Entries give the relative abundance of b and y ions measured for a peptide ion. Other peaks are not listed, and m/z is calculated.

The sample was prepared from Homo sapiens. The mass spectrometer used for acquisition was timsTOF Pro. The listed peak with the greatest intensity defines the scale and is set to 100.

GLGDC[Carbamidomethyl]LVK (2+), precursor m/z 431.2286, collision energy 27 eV
```
246.181 17.37 "y2"
359.265 30.96 "y3"
503.192 9.36 "b5"
519.296 59.47 "y4"
634.323 25.83 "y5"
691.344 100.00 "y6"
715.344 29.83 "b7"
```

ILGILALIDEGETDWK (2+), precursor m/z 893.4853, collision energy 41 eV
```
227.175 40.53 "b2"
284.197 100.00 "b3"
397.281 59.47 "b4"
448.219 56.05 "y3"
510.365 58.64 "b5"
549.267 59.47 "y4"
581.402 89.65 "b6"
678.309 76.71 "y5"
694.486 35.35 "b7"
735.331 65.53 "y6"
864.373 47.41 "y7"
979.400 96.53 "y8"
1051.640 31.03 "b10"
1092.484 61.23 "y9"
1108.661 95.70 "b11"
1205.568 63.77 "y10"
1276.606 29.32 "y11"
1389.690 74.12 "y12"
1559.795 32.76 "y14"
```

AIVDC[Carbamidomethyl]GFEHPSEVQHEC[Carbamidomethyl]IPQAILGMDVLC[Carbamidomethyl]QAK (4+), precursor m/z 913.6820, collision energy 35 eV
```
346.208 44.19 "y3"
482.733 72.66 "y8++"
506.239 44.78 "y4"
567.786 65.14 "y10++"
619.323 100.00 "y5"
624.328 50.00 "y11++"
659.846 81.40 "y12++"
718.392 12.79 "y6"
763.344 43.60 "b7"
772.402 43.02 "y14++"
833.419 40.11 "y7"
964.459 41.87 "y8"
998.420 45.34 "b17++"
1021.481 39.53 "y9"
1054.962 47.09 "b18++"
1103.488 67.43 "b19++"
1134.565 5.23 "y10"
1203.036 100.00 "b21++"
1259.578 41.28 "b22++"
1543.797 6.98 "y14"
```

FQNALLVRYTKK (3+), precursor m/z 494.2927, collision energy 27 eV
```
275.208 82.03 "y2"
546.350 100.00 "y9++"
603.372 64.84 "y10++"
667.401 75.00 "y11++"
695.420 54.69 "y5"
794.488 93.75 "y6"
907.572 71.88 "y7"
1091.693 24.22 "y9"
1205.736 27.34 "y10"
```

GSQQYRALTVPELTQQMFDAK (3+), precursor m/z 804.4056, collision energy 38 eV
```
273.119 56.69 "b3"
306.147 4.02 "y5++"
401.178 11.16 "b4"
503.259 32.59 "b9++"
552.793 9.82 "b10++"
564.241 38.84 "b5"
611.286 18.30 "y5"
654.319 79.00 "y11++"
703.853 100.00 "y12++"
739.344 45.53 "y6"
846.437 17.41 "y15++"
867.403 24.11 "y7"
968.451 26.78 "y8"
1081.535 22.33 "y9"
1177.594 23.22 "y20++"
1210.577 14.73 "y10"
1307.630 31.25 "y11"
1507.746 33.47 "y13"
```

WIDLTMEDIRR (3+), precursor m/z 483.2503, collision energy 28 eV
```
444.304 52.83 "y3"
517.277 100.00 "y8++"
574.790 48.19 "y9++"
631.332 72.56 "y10++"
819.414 50.78 "y6"
```

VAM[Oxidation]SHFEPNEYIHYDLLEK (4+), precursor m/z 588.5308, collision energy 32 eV
```
276.155 72.85 "y2"
389.239 63.57 "y3"
459.240 100.00 "y7++"
617.350 34.11 "y5"
689.308 57.37 "b6"
767.383 41.09 "y12++"
780.414 59.67 "y6"
818.350 60.45 "b7"
917.473 37.21 "y7"
1017.484 72.85 "y16++"
1030.557 35.67 "y8"
1158.488 64.36 "b10"
1193.620 72.85 "y9"
1436.706 15.50 "y11"
```

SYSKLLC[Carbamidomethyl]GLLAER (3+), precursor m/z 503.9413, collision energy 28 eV
```
304.162 87.40 "y2"
375.199 65.53 "y3"
466.230 78.17 "b4"
466.255 52.10 "y8++"
488.283 82.37 "y4"
579.314 38.65 "b5"
586.845 100.00 "y10++"
601.367 50.44 "y5"
630.361 81.49 "y11++"
658.388 89.89 "y6"
692.398 28.56 "b6"
818.419 67.24 "y7"
909.450 35.30 "b8"
931.503 59.67 "y8"
1044.587 58.84 "y9"
```

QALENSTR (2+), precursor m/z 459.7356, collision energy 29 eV
```
363.199 45.80 "y3"
477.242 67.09 "y4"
606.284 54.20 "y5"
719.368 100.00 "y6"
790.405 58.06 "y7"
```

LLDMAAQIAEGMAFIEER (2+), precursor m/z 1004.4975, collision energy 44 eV
```
342.202 22.84 "b3"
433.204 96.04 "y3"
544.280 40.94 "b5"
546.288 62.99 "y4"
615.317 85.84 "b6"
693.357 95.26 "y5"
743.376 71.63 "b7"
764.394 70.85 "y6"
856.460 40.94 "b8"
952.456 45.68 "y8"
1152.535 100.00 "y10"
1393.678 57.47 "y12"
```

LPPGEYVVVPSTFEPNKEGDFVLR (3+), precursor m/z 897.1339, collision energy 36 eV
```
211.144 50.00 "b2"
494.261 92.38 "b5"
706.388 66.94 "y6"
725.870 100.00 "y12++"
835.431 35.60 "y7"
868.436 80.52 "y15++"
954.529 37.28 "b9"
963.526 17.80 "y8"
1017.039 82.23 "y18++"
1098.570 79.64 "y19++"
1174.621 29.66 "y10"
1240.129 96.63 "y22++"
```

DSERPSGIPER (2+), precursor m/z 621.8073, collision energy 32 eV
```
332.109 42.58 "b3"
401.214 54.93 "y3"
488.210 100.00 "b4"
571.320 29.20 "y5"
585.263 19.31 "b5"
658.352 53.96 "y6"
729.316 50.49 "b7"
755.405 57.91 "y7"
842.400 50.49 "b8"
1068.496 57.91 "b10"
```